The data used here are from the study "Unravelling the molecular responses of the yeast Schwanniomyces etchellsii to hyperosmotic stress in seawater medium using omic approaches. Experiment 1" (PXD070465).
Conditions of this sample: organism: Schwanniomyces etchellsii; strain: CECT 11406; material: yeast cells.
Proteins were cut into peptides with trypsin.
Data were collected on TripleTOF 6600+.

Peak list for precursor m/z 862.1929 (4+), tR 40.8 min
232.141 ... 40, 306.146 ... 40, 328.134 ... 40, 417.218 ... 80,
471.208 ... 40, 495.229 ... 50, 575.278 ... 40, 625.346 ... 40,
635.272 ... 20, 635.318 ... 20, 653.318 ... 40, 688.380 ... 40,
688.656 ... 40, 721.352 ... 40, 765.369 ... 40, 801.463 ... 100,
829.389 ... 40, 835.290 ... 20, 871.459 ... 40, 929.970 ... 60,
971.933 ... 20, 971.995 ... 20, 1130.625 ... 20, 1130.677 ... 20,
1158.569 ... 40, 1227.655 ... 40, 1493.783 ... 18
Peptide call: TGFLFSPPSGGDKLPDIELSQETLDLIASGAGGR
Estimated probability: 90%
Not ruled out: none in contention
Formula: C152H241N39O52
Calculated mass: 3444.7413 Da
Cleavages seen: 8 of 33
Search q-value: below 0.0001
Observed mass: 3444.742 Da
Stretches of unproven order: T1-F3, L4-S6, P7-E18, L19-E22, T23-D25, I27-S29, G30-G32, G33-R34
Assignments:
232.141 ... 40 <y2>, 306.146 ... 40 <b3>, 328.134 ... 40 <unassigned>, 417.218 ... 80 <y5>,
471.208 ... 40 <unassigned>, 495.229 ... 50 <unassigned>, 575.278 ... 40 <unassigned>, 625.346 ... 40 <unassigned>,
635.272 ... 20 <unassigned>, 635.318 ... 20 <b6-H2O>, 653.318 ... 40 <b6>, 688.380 ... 40 <y8>,
688.656 ... 40 <unassigned>, 721.352 ... 40 <unassigned>, 765.369 ... 40 <unassigned>, 801.463 ... 100 <y9>,
829.389 ... 40 <unassigned>, 835.290 ... 20 <unassigned>, 871.459 ... 40 <unassigned>, 929.970 ... 60 <b18 2+>,
971.933 ... 20 <unassigned>, 971.995 ... 20 <unassigned>, 1130.625 ... 20 <y12>, 1130.677 ... 20 <unassigned>,
1158.569 ... 40 <b22 2+>, 1227.655 ... 40 <unassigned>, 1493.783 ... 18 <unassigned>